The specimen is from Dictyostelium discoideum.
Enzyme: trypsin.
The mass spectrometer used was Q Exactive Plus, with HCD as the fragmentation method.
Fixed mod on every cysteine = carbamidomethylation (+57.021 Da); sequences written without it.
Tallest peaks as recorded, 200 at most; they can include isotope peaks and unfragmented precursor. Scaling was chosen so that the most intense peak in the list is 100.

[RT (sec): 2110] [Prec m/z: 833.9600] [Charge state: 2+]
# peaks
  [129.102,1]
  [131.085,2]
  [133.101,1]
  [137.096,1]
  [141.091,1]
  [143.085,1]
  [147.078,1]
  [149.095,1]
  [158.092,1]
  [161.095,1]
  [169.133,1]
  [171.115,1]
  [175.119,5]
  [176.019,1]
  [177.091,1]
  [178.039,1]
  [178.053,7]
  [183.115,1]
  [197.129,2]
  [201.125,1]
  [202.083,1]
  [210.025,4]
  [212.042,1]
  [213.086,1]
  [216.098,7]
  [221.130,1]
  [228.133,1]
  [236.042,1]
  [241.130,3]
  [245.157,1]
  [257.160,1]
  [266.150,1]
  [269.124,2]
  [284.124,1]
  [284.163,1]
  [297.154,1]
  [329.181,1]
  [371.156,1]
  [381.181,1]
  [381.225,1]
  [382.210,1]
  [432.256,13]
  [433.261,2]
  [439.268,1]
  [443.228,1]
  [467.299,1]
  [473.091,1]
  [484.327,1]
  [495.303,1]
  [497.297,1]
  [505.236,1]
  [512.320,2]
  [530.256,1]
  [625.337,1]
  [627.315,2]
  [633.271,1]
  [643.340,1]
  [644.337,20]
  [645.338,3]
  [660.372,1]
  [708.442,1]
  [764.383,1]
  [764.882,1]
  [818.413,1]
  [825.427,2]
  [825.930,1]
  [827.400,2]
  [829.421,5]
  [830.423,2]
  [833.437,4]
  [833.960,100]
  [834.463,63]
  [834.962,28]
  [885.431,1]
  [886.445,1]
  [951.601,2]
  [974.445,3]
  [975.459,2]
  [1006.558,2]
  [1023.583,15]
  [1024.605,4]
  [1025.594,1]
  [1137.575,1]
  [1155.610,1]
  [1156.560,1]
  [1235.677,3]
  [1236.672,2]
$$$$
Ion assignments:
y1-NH3 158.092
PV-CO internal 169.133
y1 175.119
PV internal 197.129
LS internal 201.125
DP internal 213.086
y2-NH3 257.160
b2-NH3 269.124
PDA internal 284.124
PDAS internal 371.156
b3-H2O 381.225
b3-NH3 382.210
y4 432.256
y4 iso1 433.261
a4 484.327
b4 512.320
y5-NH3 530.256
y6-NH3 627.315
y6 644.337
y6 iso1 645.338
b6 708.442
precursor++ 833.960
precursor++ iso1 834.463
precursor++ iso2 834.962
b9-NH3 1006.558
b9 1023.583
y11 1155.610
Suggested sequence: REILPVLSDPDASVR
P(correct): 0.90
Lower-ranked matches: none close
Mods: none
Formula: C72H123N21O24
Monoisotopic mass: 1665.9050 Da
Precursor mass error: +0.3 ppm
Bond coverage: 5 of 14
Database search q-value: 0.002
Protein match: Transportin (tnpo, Q55CQ7)
Protein positions: 91-105
Species: Dictyostelium discoideum
Neutral mass: 1665.905 Da